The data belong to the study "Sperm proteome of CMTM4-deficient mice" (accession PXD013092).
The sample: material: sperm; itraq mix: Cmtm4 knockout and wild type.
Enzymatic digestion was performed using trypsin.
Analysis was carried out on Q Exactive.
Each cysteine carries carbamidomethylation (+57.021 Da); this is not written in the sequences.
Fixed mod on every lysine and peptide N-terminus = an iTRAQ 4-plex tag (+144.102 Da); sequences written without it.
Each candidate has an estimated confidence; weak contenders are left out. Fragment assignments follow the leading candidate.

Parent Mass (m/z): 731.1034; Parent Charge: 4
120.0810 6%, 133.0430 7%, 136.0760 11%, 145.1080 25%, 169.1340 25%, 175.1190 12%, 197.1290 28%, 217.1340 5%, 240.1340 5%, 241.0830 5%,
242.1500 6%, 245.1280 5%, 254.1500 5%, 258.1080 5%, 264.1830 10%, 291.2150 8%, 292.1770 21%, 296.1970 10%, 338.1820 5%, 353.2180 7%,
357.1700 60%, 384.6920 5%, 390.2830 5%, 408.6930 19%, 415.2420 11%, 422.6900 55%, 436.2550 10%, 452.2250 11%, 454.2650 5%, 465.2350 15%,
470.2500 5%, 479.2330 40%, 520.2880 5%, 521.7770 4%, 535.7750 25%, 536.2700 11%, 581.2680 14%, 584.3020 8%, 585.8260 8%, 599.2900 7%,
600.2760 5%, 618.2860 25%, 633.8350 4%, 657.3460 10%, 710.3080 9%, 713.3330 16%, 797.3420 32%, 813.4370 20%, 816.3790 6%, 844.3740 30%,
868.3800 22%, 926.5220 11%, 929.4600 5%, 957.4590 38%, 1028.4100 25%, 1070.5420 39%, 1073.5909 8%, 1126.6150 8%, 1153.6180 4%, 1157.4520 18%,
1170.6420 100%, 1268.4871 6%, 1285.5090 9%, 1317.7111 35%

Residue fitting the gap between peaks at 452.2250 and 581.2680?
The interval measures 129.0430 and matches glutamate (E), residue mass 129.0426.

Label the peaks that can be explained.
133.0430: Imm-C(cam) | 136.0760: Imm-Y | 145.1080: whole tag | 169.1340: internal PV-CO | 175.1190: y1 | 197.1290: internal PV | 242.1500: internal LQ | 258.1080: internal QE | 296.1970: internal PVV | 338.1820: y2 | 353.2180: internal PVVG | 357.1700: b5^2 | 422.6900: b6^2 | 452.2250: y3 | 454.2650: internal PVVGT | 470.2500: b3 | 479.2330: b7^2 | 535.7750: b8^2 | 581.2680: y4 | 584.3020: b9^2 | 599.2900: b4 | 633.8350: b10^2 | 710.3080: y5 | 713.3330: b5 | 797.3420: y6 | 816.3790: a6 | 844.3740: b6 | 868.3800: y7 | 929.4600: a7 | 957.4590: b7 | 1028.4100: y8 | 1070.5420: b8 | 1157.4520: y9 | 1268.4871: y10-NH3 | 1285.5090: y10

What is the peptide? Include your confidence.
TSHENMLIPVVGTLQECASEENYR (confidence 0.99)

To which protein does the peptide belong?
Outer dynein arm-docking complex subunit 2 (Odad2, B2RY50), residues 636 to 659.

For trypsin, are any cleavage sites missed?
None.